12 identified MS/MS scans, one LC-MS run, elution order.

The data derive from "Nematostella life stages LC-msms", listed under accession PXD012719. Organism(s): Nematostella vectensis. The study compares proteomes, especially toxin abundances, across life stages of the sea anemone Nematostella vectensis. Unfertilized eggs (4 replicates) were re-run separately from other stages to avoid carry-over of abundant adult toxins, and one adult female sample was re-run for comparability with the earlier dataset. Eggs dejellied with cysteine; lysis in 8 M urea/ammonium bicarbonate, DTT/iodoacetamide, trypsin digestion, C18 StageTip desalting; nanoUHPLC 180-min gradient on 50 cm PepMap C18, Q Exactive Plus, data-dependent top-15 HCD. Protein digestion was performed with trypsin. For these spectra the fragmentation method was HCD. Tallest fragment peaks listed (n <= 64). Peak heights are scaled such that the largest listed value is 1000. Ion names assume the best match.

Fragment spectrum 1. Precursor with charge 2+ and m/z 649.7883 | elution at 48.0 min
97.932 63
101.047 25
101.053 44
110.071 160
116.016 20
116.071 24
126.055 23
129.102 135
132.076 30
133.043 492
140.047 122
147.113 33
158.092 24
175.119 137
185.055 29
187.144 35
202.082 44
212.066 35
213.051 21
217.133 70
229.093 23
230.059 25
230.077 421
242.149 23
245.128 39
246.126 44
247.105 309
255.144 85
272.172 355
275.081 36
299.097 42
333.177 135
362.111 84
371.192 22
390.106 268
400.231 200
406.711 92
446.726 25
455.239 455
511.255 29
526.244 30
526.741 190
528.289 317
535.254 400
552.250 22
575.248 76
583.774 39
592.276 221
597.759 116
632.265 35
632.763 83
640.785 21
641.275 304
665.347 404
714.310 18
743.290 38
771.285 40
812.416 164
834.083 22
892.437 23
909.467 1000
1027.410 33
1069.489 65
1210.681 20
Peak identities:
| m/z | ion |
|---|---|
| 909.467 | y7 |
| 133.043 | imm. C(cam) |
| 455.239 | y7++ |
| 230.077 | b2 |
| 665.347 | y5 |
| 535.254 | y8++ |
| 272.172 | y2 |
| 528.289 | y4 |
| 641.275 | precursor-NH3++ |
| 390.106 | b3 |
| 592.276 | y9++ |
| 400.231 | y3 |
| 526.741 | y8-NH3++ |
| 812.416 | y6 |
| 110.071 | imm. H |
| 175.119 | y1 |
| 333.177 | y5++ |
| 406.711 | y6++ |
| 255.144 | y2-NH3 |
| 362.111 | a3 |
| 217.133 | internal PF-CO |
| 1069.489 | y8 |
| 202.082 | a2 |
| 771.285 | b6 |
| 245.128 | internal PF |
| 743.290 | a6 |
| 275.081 | internal NC[Carbamidomethyl] |
| 212.066 | b2-H2O |
| 1027.410 | b8 |
| 511.255 | y4-NH3 |
| 446.726 | y7-NH3++ |
| 158.092 | y1-NH3 |
| 892.437 | y7-NH3 |
| 640.785 | precursor-H2O++ |
| 213.051 | b2-NH3 |
Leading candidate: DNC[Carbamidomethyl]PFHQQPR, 99%
Modifications: carbamidomethylation on C3
Bonds covered: 9 of 9
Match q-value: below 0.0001
Species: Nematostella vectensis
Order not shown by the fragments: none

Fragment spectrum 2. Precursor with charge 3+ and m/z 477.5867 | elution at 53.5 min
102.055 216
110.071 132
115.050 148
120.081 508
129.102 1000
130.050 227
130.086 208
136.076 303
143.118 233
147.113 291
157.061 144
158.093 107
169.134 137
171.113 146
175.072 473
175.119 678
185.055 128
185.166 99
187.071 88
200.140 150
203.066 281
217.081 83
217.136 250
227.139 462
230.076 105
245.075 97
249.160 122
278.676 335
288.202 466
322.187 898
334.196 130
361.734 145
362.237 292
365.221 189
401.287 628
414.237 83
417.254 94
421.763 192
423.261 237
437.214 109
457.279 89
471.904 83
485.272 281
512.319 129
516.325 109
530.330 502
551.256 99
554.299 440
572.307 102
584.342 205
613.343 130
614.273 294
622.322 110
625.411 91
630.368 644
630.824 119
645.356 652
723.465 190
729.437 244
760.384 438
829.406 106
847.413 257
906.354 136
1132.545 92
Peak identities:
| m/z | ion |
|---|---|
| 175.119 | y1 |
| 645.356 | y5 |
| 401.287 | y3 |
| 530.330 | y4 |
| 288.202 | y2 |
| 760.384 | y6 |
| 485.272 | b5 |
| 847.413 | y7 |
| 143.118 | a2 |
| 102.055 | imm. E |
| 584.342 | b6 |
| 171.113 | b2 |
| 512.319 | y4-H2O |
| 630.824 | y11++ |
| 158.093 | y1-NH3 |
| 829.406 | y7-H2O |
| 1132.545 | y10 |
| 457.279 | a5 |
| 414.237 | internal KGEV |
Leading candidate: VAKGEVSDDELLR, 99%
Modifications: none
Bonds covered: 10 of 12
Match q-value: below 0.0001
Species: Nematostella vectensis
Order not shown by the fragments: V1-A2, G4-E5

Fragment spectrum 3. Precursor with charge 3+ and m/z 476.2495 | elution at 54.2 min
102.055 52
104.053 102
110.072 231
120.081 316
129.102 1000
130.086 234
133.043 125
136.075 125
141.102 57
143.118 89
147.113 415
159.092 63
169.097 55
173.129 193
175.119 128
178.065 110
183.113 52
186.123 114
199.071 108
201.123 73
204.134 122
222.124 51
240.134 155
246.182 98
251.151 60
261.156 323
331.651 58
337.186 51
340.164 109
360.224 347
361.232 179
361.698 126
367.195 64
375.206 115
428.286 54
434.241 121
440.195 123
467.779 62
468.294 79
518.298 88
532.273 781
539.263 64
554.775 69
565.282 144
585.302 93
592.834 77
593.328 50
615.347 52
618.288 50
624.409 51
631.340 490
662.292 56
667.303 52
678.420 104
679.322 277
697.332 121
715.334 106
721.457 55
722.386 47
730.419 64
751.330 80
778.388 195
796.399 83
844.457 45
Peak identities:
| m/z | ion |
|---|---|
| 129.102 | y1-H2O |
| 532.273 | y6 |
| 631.340 | y7 |
| 147.113 | y1 |
| 360.224 | y4 |
| 261.156 | y3 |
| 679.322 | b6-H2O |
| 130.086 | y1-NH3 |
| 778.388 | b7-H2O |
| 240.134 | b2-H2O |
| 565.282 | b5-H2O |
| 440.195 | internal PPMN |
| 204.134 | y2 |
| 697.332 | b6 |
| 434.241 | b4-H2O |
| 186.123 | y2-H2O |
| 340.164 | b6-H2O++ |
| 104.053 | imm. M |
| 585.302 | y12++ |
| 796.399 | b7 |
| 539.263 | internal PPMNV |
| 169.097 | b3-H2O++ |
| 102.055 | a1 |
| 337.186 | b3-H2O |
| 844.457 | y9 |
Leading candidate: EKPPMNVVGDVGGK, 99%
Modifications: none
Bonds covered: 9 of 13
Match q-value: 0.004
Order not shown by the fragments: E1-K2, P3-M5, G9-D10

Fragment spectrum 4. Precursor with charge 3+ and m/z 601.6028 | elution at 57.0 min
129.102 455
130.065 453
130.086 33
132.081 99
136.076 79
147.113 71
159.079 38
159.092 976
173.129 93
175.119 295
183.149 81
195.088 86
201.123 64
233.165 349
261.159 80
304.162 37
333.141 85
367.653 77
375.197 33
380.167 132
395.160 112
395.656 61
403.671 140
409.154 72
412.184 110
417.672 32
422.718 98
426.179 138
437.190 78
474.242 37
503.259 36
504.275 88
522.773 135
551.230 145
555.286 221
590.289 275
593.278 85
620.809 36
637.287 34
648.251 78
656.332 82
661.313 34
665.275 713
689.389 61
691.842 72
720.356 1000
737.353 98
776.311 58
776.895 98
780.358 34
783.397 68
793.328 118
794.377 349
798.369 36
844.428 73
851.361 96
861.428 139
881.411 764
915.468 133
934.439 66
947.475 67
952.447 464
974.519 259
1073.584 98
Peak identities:
| m/z | ion |
|---|---|
| 159.092 | imm. W |
| 881.411 | y8 |
| 665.275 | b8 |
| 952.447 | y9 |
| 794.377 | y7 |
| 175.119 | y1 |
| 590.289 | y5 |
| 551.230 | b7 |
| 426.179 | b9++ |
| 380.167 | b5 |
| 737.353 | y6 |
| 851.361 | b9 |
| 195.088 | b2 |
| 333.141 | b8++ |
| 437.190 | b6 |
| 648.251 | b8-NH3 |
| 934.439 | y9-H2O |
| 304.162 | y2 |
| 503.259 | y4 |
| 375.197 | y3 |
| 417.672 | b9-NH3++ |
Leading candidate: HGGGAGNNWASGFSQAER, 99%
Modifications: none
Bonds covered: 14 of 17
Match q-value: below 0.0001
Species: Nematostella vectensis
Order not shown by the fragments: H1-G2, G3-A5

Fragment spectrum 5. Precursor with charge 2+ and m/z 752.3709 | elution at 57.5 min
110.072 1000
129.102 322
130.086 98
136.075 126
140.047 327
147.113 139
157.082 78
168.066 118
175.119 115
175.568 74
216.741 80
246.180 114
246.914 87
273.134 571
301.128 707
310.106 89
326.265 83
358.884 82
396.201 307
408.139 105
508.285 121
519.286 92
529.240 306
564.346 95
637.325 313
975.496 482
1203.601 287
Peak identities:
| m/z | ion |
|---|---|
| 110.072 | imm. H |
| 301.128 | b2 |
| 273.134 | a2 |
| 975.496 | y9 |
| 129.102 | y1-H2O |
| 396.201 | b3-H2O |
| 529.240 | b4 |
| 1203.601 | y11 |
| 147.113 | y1 |
| 136.075 | imm. Y |
| 246.180 | y2 |
| 130.086 | y1-NH3 |
Leading candidate: HYLDPSTEESVVK, 90%
Modifications: none
Bonds covered: 4 of 12
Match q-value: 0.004
Species: Nematostella vectensis
Order not shown by the fragments: H1-Y2, L3-D4, P5-V11

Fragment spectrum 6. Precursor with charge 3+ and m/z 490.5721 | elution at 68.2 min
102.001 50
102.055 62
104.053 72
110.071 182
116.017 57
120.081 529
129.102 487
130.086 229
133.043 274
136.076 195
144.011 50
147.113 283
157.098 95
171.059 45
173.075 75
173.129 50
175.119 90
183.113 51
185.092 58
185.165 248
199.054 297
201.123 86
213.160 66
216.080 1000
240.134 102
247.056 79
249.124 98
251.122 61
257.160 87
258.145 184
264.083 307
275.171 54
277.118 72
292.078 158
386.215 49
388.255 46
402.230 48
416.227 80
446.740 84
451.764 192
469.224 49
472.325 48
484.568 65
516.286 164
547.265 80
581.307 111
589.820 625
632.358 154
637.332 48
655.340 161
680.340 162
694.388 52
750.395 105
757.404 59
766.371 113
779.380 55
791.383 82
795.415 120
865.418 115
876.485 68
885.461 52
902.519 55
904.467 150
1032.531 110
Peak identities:
| m/z | ion |
|---|---|
| 589.820 | y9++ |
| 120.081 | imm. F |
| 129.102 | y1-H2O |
| 264.083 | a2 |
| 147.113 | y1 |
| 133.043 | a1 |
| 130.086 | y1-NH3 |
| 451.764 | y7++ |
| 258.145 | y2-NH3 |
| 516.286 | y8++ |
| 655.340 | y10++ |
| 292.078 | b2 |
| 581.307 | y9-NH3++ |
| 257.160 | y2-H2O |
| 547.265 | internal FENR |
| 104.053 | imm. M |
| 484.568 | precursor-H2O+++ |
| 102.055 | imm. E |
| 902.519 | y7 |
| 275.171 | y2 |
| 388.255 | y3 |
Leading candidate: C[Carbamidomethyl]MFENRPFLQK, 99%
Modifications: carbamidomethylation on C1
Bonds covered: 7 of 10
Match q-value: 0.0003
Species: Nematostella vectensis
Order not shown by the fragments: N5-F8

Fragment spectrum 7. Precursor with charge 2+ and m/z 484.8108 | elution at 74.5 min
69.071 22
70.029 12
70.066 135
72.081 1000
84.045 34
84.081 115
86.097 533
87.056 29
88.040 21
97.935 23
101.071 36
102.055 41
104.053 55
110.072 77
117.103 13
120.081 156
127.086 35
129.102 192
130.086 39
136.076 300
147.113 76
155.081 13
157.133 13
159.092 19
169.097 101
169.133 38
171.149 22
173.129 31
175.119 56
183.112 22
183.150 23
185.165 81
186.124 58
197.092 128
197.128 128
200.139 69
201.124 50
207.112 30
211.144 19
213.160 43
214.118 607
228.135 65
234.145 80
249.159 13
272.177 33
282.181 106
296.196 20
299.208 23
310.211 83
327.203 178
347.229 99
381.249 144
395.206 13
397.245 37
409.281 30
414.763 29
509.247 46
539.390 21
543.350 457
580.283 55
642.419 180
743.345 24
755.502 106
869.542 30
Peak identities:
| m/z | ion |
|---|---|
| 72.081 | imm. V |
| 214.118 | b2 |
| 86.097 | imm. L/I |
| 543.350 | y5 |
| 129.102 | y1-H2O |
| 642.419 | y6 |
| 327.203 | b3 |
| 70.066 | imm. P |
| 197.092 | b2-NH3 |
| 197.128 | internal VP |
| 84.081 | imm. K-NH3 |
| 755.502 | y7 |
| 347.229 | y3 |
| 310.211 | internal IVP |
| 185.165 | internal IV-CO |
| 234.145 | y2 |
| 147.113 | y1 |
| 200.139 | internal NI-CO |
| 228.135 | internal NI |
| 186.124 | a2 |
| 201.124 | internal IS |
| 213.160 | internal IV |
| 130.086 | y1-NH3 |
| 169.133 | internal VP-CO |
| 397.245 | internal PVIS |
| 272.177 | y5++ |
| 173.129 | internal IS-CO |
| 869.542 | y8 |
| 409.281 | internal IVPV |
| 87.056 | imm. N |
| 299.208 | a3 |
| 183.112 | internal IS-H2O |
| 296.196 | internal VPV |
Leading candidate: VNIVPVISK, 99%
Modifications: none
Bonds covered: 7 of 8
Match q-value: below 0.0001
Species: Nematostella vectensis
Order not shown by the fragments: P5-V6
Looks chimeric with: VKVIVVAYANYGR/3 at m/z 484.62, with y1 175.119, y3 395.206, y4 509.247, b5 539.390, y5 580.283, y6 743.345

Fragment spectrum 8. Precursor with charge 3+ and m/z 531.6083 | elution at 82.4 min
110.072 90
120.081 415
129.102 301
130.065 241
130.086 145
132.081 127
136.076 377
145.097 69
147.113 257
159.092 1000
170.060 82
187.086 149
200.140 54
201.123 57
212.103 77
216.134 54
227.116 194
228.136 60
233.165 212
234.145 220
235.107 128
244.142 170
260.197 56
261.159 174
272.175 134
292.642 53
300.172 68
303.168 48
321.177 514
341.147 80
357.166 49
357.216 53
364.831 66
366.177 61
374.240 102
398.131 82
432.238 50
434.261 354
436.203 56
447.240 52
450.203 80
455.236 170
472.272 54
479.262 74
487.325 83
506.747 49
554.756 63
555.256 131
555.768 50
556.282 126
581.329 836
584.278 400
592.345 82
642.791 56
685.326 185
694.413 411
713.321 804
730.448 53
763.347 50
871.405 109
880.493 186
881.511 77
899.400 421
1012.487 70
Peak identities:
| m/z | ion |
|---|---|
| 159.092 | imm. W |
| 581.329 | y5 |
| 713.321 | b6 |
| 321.177 | y3 |
| 899.400 | b7 |
| 120.081 | imm. F |
| 694.413 | y6 |
| 584.278 | b5 |
| 434.261 | y4 |
| 129.102 | y1-H2O |
| 147.113 | y1 |
| 234.145 | y2 |
| 233.165 | internal IF-CO |
| 227.116 | b2-NH3 |
| 880.493 | y7 |
| 685.326 | a6 |
| 261.159 | internal IF |
| 455.236 | b4 |
| 244.142 | b2 |
| 130.086 | y1-NH3 |
| 272.175 | internal WI-CO |
| 556.282 | a5 |
| 871.405 | a7 |
| 450.203 | b7++ |
| 341.147 | internal PNE |
| 212.103 | internal PN |
| 1012.487 | b8 |
| 300.172 | internal WI |
| 201.123 | internal LS |
| 216.134 | y2-H2O |
| 292.642 | b5++ |
| 447.240 | internal WIF |
| 432.238 | y7-NH3++ |
| 357.166 | b6++ |
| 506.747 | b8++ |
| 303.168 | y3-H2O |
Leading candidate: SRPNEEWIFLSSK, 99%
Modifications: none
Bonds covered: 10 of 12
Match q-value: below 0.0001
Species: Nematostella vectensis
Order not shown by the fragments: S1-R2, P3-N4

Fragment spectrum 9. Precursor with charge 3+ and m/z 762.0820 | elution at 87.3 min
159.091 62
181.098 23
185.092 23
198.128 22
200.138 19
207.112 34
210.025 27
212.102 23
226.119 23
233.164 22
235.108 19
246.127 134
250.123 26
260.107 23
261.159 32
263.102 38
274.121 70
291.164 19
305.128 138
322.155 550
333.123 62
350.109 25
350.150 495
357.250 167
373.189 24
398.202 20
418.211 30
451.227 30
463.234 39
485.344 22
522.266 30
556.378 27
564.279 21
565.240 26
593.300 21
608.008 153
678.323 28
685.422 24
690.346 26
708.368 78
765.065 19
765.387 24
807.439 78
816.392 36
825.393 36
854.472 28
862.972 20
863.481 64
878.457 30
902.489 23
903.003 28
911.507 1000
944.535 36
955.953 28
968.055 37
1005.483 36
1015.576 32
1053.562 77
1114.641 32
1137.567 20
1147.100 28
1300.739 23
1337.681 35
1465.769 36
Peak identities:
| m/z | ion |
|---|---|
| 911.507 | y18++ |
| 322.155 | a2 |
| 350.150 | b2 |
| 357.250 | y3 |
| 608.008 | y18+++ |
| 159.091 | imm. W |
| 463.234 | b3 |
| 968.055 | y19++ |
| 944.535 | y9 |
| 1114.641 | y11 |
| 1015.576 | y10 |
| 522.266 | internal PPQQA |
| 451.227 | internal PPQQ |
| 903.003 | y18-NH3++ |
| 854.472 | y17-NH3++ |
| 556.378 | y5 |
| 685.422 | y6 |
| 226.119 | internal PQ |
| 902.489 | y18-H2O++ |
| 1300.739 | y13 |
| 485.344 | y4 |
| 862.972 | y17++ |
| 200.138 | internal AK |
Leading candidate: WYIPPQQASVVASTAEAKPLK, 99%
Modifications: none
Bonds covered: 11 of 20
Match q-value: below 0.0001
Species: Nematostella vectensis
Order not shown by the fragments: W1-Y2, P5-A8, S9-V10, S13-A15, P19-K21

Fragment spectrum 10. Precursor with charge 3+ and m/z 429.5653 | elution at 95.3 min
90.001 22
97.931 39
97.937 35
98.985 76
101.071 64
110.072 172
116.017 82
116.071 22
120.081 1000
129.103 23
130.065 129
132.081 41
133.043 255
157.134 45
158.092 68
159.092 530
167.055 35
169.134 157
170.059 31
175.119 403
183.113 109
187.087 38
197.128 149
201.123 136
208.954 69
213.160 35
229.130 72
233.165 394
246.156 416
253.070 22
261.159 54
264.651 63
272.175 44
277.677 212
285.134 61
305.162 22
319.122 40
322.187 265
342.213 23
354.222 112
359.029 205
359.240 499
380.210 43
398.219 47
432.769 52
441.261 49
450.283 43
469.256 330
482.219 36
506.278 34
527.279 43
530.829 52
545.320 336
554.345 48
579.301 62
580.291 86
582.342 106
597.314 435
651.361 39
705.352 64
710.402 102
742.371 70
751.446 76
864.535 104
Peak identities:
| m/z | ion |
|---|---|
| 120.081 | imm. F |
| 159.092 | imm. W |
| 359.240 | y3 |
| 246.156 | y2 |
| 175.119 | y1 |
| 233.165 | internal FI-CO |
| 545.320 | y4 |
| 469.256 | b4 |
| 322.187 | b3 |
| 133.043 | imm. C(cam) |
| 110.072 | imm. H |
| 582.342 | b5 |
| 229.130 | y2-NH3 |
| 742.371 | b6 |
| 158.092 | y1-NH3 |
| 705.352 | y5 |
| 264.651 | y4-NH3++ |
| 285.134 | internal HF |
| 261.159 | internal FI |
| 441.261 | a4 |
| 554.345 | a5 |
| 398.219 | internal LHF |
| 157.134 | a2 |
| 342.213 | y3-NH3 |
Leading candidate: ALHFIC[Carbamidomethyl]WLAR, 99%
Modifications: carbamidomethylation on C6
Bonds covered: 7 of 9
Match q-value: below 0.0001
Species: Nematostella vectensis
Order not shown by the fragments: A1-H3

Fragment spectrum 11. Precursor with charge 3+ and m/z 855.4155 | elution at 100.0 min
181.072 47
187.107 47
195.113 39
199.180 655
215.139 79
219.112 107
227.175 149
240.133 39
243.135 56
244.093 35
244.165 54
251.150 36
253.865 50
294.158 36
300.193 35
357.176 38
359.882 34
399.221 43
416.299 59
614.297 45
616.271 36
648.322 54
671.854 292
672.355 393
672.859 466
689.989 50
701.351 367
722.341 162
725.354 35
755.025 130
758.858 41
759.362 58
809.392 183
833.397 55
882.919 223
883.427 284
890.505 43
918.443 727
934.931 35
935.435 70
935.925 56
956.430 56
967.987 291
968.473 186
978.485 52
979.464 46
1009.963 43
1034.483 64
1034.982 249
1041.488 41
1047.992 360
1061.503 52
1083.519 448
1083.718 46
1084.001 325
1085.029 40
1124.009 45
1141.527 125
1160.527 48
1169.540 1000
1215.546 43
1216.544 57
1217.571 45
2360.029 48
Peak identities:
| m/z | ion |
|---|---|
| 1169.540 | y21++ |
| 918.443 | y16++ |
| 199.180 | a2 |
| 1083.519 | y19++ |
| 701.351 | y12++ |
| 1047.992 | y18++ |
| 967.987 | y17++ |
| 883.427 | y15++ M+1 |
| 882.919 | y15++ |
| 809.392 | y14++ |
| 227.175 | b2 |
| 219.112 | internal AF |
| 759.362 | y13++ M+1 |
| 1160.527 | y21-H2O++ |
| 614.297 | y5-NH3 |
| 1217.571 | y22-NH3++ |
| 399.221 | b4 |
| 758.858 | y13++ |
| 357.176 | internal IGDA |
| 244.093 | internal GDA |
Leading candidate: LIGDAC[Carbamidomethyl]VAFTDNC[Carbamidomethyl]VNGIIANRDR, 90%
Modifications: carbamidomethylation on C6 and carbamidomethylation on C13
Bonds covered: 9 of 22
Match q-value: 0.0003
Species: Nematostella vectensis
Order not shown by the fragments: G3-D4, N12-R23

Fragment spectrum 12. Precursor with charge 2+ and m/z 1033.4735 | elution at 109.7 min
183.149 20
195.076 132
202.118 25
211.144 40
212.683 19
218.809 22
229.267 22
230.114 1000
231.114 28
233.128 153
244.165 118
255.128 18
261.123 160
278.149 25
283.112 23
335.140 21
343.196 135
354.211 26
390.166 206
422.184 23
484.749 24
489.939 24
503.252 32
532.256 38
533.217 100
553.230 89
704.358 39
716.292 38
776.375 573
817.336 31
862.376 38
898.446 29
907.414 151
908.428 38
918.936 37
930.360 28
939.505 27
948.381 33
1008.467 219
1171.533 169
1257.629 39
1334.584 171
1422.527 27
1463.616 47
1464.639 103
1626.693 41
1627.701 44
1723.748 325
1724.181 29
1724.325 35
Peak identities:
| m/z | ion |
|---|---|
| 230.114 | b2 |
| 776.375 | y6 |
| 1723.748 | y13 |
| 1008.467 | y8 |
| 390.166 | internal PYE |
| 1334.584 | y10 |
| 1171.533 | y9 |
| 261.123 | internal PY |
| 233.128 | internal PY-CO |
| 907.414 | y7 |
| 343.196 | b3 |
| 244.165 | y2 |
| 533.217 | internal PFC[Carbamidomethyl]Q |
| 553.230 | internal PYEY |
| 1463.616 | y11 |
| 1627.701 | y12 M+1 |
| 1626.693 | y12 |
| 211.144 | internal LP |
| 716.292 | internal PYEYY |
| 862.376 | y13++ |
| 532.256 | y4 |
| 503.252 | internal LPYE |
| 817.336 | internal PYEYYT |
| 354.211 | y3-H2O |
| 202.118 | a2 |
| 183.149 | internal LP-CO |
Leading candidate: TQLPYEYYTMPFC[Carbamidomethyl]QPK, 99%
Modifications: carbamidomethylation on C13
Bonds covered: 11 of 15
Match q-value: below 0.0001
Species: Nematostella vectensis
Order not shown by the fragments: T1-Q2, P11-F12, C13-Q14, P15-K16